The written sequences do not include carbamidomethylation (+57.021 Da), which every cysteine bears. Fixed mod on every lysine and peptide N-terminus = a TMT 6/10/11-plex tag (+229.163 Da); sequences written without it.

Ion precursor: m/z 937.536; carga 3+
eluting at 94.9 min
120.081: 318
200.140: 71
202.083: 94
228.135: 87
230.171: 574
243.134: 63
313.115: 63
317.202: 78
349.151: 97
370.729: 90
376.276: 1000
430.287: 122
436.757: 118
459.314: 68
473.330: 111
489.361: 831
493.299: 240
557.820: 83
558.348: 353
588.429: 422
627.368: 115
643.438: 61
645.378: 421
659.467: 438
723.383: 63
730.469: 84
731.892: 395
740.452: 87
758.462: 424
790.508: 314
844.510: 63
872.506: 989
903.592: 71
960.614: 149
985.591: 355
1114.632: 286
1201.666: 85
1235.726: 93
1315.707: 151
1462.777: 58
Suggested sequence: SLQSLNIESNFISSTGLMAVLK, probability 99%
Modified residues: only the fixed ones; Chemical formula: C119[13C]8H214N28[15N]2O38S; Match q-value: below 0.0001; Precursor neutral mass: 2809.586 Da
Ion assignments:
- 120.081: F immonium
- 200.140: LN-CO internal
- 202.083: SN internal
- 228.135: LN internal
- 230.171: intact tag
- 243.134: IE internal
- 317.202: b1
- 349.151: SNF internal
- 376.276: y1
- 430.287: b2
- 489.361: y2
- 558.348: b3
- 588.429: y3
- 627.368: b4-H2O
- 645.378: b4
- 659.467: y4
- 730.469: a5
- 740.452: b5-H2O
- 758.462: b5
- 790.508: y5
- 844.510: a6
- 872.506: b6
- 903.592: y6
- 960.614: y7
- 985.591: b7
- 1114.632: b8
- 1201.666: b9
- 1235.726: y10
- 1315.707: b10
- 1462.777: b11

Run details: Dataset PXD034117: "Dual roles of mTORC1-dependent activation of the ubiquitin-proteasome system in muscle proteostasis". The sample was obtained from Mus musculus. Proteomics of mouse muscle with chronic mTORC1 stimulation through muscle-specific Tsc1 deletion, with or without PKB/Akt stimulation, compared with controls. The study tests how mTORC1 drives ubiquitin-proteasome system stimulation and muscle atrophy. Sample conditions: material: skeletal muscle. Digestion protease: trypsin. Instrument = Q Exactive HF.